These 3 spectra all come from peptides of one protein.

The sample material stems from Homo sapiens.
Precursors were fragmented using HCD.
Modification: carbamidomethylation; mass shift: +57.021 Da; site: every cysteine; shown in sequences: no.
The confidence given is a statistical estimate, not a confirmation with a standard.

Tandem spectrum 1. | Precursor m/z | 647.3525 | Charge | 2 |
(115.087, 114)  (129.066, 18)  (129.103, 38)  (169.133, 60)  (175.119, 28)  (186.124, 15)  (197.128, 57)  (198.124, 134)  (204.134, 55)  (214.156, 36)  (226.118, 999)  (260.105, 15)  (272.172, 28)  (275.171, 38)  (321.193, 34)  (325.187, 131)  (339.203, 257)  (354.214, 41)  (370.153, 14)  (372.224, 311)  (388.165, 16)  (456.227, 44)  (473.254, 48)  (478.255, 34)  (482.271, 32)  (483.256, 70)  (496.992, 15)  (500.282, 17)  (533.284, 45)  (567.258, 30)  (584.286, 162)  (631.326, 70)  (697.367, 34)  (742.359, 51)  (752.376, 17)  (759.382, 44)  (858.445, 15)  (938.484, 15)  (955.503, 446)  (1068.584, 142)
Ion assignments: 204.134 (y2) | 275.171 (y3) | 372.224 (y4) | 500.282 (y5) | 631.326 (y6) | 759.382 (y7) | 858.445 (y8) | 955.503 (y9) | 478.255 (y9 2+) | 1068.584 (y10) | 226.118 (b2) | 339.203 (b3) | 129.103 (y1-H2O) | 186.124 (y2-H2O) | 354.214 (y4-H2O) | 483.256 (y5-NH3) | 742.359 (y7-NH3) | 938.484 (y9-NH3) | 321.193 (b3-H2O) | 198.124 (a2) | 129.066 (AG internal) | 169.133 (PV-CO internal) | 197.128 (PV internal) | 260.105 (QM internal) | 325.187 (PVQ internal) | 388.165 (QMQ internal) | 456.227 (PVQM internal) | 584.286 (PVQMQ internal)
Ranking:
- PQLPVQMQPAGK | secure

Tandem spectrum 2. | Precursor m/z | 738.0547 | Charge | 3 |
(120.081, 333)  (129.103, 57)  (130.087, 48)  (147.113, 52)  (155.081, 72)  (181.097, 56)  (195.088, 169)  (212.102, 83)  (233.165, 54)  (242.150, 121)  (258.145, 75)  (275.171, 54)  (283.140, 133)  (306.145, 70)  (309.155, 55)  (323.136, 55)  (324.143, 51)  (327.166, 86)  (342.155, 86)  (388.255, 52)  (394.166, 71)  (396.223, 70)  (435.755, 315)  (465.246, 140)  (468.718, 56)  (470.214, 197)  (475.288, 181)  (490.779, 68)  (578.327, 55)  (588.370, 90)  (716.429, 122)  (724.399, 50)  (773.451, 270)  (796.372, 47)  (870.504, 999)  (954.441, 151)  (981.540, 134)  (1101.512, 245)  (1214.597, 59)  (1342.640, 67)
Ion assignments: 147.113 (y1) | 275.171 (y2) | 388.255 (y3) | 475.288 (y4) | 588.370 (y5) | 716.429 (y7) | 773.451 (y8) | 870.504 (y9) | 435.755 (y9 2+) | 195.088 (b2) | 342.155 (b3) | 470.214 (b4) | 796.372 (b7) | 954.441 (b9) | 1101.512 (b10) | 1214.597 (b11) | 129.103 (y1-H2O) | 130.087 (y1-NH3) | 258.145 (y2-NH3) | 981.540 (y10-NH3) | 490.779 (y10-H2O 2+) | 324.143 (b3-H2O) | 468.718 (b9-H2O 2+) | 155.081 (PG internal) | 212.102 (PGG internal) | 242.150 (LQ internal) | 283.140 (QPG internal) | 306.145 (TGF internal) | 309.155 (QPT-H2O internal) | 327.166 (QPT internal) | 396.223 (LQPG internal) | 120.081 (immonium F)
Ranking:
- GHFQPTQTGFLQPGGALSLQK | secure

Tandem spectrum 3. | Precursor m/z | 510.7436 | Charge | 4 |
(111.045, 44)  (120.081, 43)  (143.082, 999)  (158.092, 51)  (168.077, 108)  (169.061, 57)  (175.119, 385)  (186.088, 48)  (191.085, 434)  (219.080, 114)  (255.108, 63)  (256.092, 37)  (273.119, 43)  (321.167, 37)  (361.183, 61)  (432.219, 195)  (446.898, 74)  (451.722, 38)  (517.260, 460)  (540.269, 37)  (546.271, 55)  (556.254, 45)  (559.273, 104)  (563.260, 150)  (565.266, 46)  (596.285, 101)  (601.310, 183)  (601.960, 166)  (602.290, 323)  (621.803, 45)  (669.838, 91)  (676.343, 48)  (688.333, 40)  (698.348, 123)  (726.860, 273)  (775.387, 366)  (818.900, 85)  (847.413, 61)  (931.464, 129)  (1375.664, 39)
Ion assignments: 175.119 (y1) | 361.183 (y3) | 432.219 (y4) | 563.260 (y5) | 676.343 (y6) | 931.464 (y9) | 601.310 (y11 2+) | 669.838 (y12 2+) | 446.898 (y12 3+) | 698.348 (y13 2+) | 726.860 (y14 2+) | 775.387 (y15 2+) | 517.260 (y15 3+) | 818.900 (y16 2+) | 546.271 (y16 3+) | 847.413 (y17 2+) | 219.080 (b2) | 158.092 (y1-NH3) | 273.119 (y2-NH3) | 191.085 (a2) | 143.082 (AA internal) | 186.088 (QG internal)
Ranking:
- SMQGSPGGHNRPGTLMAADR | secure

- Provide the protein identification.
  G protein pathway suppressor 2 (GPS2, Q13227).

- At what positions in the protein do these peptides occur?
  SMQGSPGGHNRPGTLMAADR (130-149), GHFQPTQTGFLQPGGALSLQK (234-254), PQLPVQMQPAGK (289-300).

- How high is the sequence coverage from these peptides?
  Residues covered: 53; residues in the protein: 327; coverage: 16%.